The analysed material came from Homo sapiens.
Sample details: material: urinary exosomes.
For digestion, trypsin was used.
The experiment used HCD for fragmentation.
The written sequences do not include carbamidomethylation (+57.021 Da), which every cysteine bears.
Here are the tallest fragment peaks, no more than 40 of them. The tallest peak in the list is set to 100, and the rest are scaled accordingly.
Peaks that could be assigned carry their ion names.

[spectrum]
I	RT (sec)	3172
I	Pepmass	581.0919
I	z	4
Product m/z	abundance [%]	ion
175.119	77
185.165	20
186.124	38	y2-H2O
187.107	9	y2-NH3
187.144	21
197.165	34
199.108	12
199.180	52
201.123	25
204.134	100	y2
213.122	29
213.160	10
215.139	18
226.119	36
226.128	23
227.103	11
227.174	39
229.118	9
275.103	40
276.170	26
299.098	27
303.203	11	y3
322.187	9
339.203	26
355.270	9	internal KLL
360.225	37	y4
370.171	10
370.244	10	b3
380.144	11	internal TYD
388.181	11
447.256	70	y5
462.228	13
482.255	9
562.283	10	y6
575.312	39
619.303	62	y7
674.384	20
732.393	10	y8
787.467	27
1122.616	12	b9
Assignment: [Acetyl]-AKKTYDLLFKLLLIGDSGVGK
Match confidence: 90%
Other contenders: none found
Mods: acetylation on the N-terminus
Elemental formula: C109H181N25O30
Theoretical neutral mass: 2320.3406 Da
Explained intensity: 37%
Bonds covered: 9 of 20
Protein: Ras-related protein Rab-10 (RAB10, P61026)
Species: Homo sapiens
Order taken from the database: A1-K3, T4-F9, K10-L13, G20-K21